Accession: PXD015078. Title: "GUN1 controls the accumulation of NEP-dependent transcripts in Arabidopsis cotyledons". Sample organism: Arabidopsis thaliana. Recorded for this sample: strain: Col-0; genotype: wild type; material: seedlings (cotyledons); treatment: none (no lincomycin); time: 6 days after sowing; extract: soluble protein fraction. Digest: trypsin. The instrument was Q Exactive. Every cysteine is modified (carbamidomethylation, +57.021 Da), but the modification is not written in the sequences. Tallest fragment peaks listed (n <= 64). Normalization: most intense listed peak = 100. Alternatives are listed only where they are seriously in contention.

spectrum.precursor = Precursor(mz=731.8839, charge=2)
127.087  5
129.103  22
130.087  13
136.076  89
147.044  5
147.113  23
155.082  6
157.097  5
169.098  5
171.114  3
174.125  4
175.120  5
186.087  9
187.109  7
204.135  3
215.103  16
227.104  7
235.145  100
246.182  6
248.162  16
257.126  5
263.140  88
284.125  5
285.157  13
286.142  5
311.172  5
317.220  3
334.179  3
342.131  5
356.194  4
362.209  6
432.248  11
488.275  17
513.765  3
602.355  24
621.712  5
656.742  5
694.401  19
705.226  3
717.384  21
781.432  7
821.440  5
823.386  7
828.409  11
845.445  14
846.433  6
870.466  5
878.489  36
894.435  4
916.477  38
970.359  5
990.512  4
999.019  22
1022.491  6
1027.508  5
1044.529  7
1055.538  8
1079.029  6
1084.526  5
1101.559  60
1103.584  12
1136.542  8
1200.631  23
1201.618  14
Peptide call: VYVGQAQDGIS(fo)AVK
Estimated confidence: fairly high, 90%
Lower-ranked matches: n/a
Formula: C64H103N17O22
Calculated mass: 1461.7464 Da
Share of listed intensity explained: 67%
Bond coverage: 11 of 13
Peaks accounted for:
- 235.145: a2
- 136.076: Y immonium
- 263.140: b2
- 1101.559: y11
- 916.477: y9
- 602.355: y6
- 147.113: y1
- 1200.631: y12
- 129.103: y1-H2O
- 717.384: y7
- 845.445: y8
- 130.087: y1-NH3
- 285.157: VGQ internal
- 432.248: y4
- 828.409: y8-NH3
- 186.087: GQ internal
- 1044.529: y10
- 246.182: y2
- 362.209: b3
- 286.142: DGI internal
- 1084.526: y11-NH3
- 1027.508: y10-NH3
- 157.097: VG internal
- 257.126: GQA internal
- 356.194: VGQA internal
- 317.220: y3
- 171.114: GI internal
- 513.765: y10-H2O 2+